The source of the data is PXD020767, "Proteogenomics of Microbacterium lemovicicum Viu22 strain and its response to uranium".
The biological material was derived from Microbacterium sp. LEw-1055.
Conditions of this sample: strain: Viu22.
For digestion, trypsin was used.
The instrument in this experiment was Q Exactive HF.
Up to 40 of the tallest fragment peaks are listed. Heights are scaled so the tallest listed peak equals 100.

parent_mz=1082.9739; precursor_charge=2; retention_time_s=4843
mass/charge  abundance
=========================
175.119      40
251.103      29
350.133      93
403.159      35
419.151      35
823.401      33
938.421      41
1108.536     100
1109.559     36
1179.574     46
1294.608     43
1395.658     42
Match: DAYSFDATDAGLDASYQAQR
Reliability: 90%
Bonds covered: 8 of 19
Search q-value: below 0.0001
Source protein: Proline--tRNA ligase (proS, A0A147F6R9)
Peak labels: 175.119 y1, 251.103 internal YS, 350.133 b3, 419.151 b4-H2O, 823.401 y7, 938.421 y8, 1108.536 y10, 1179.574 y11, 1294.608 y12, 1395.658 y13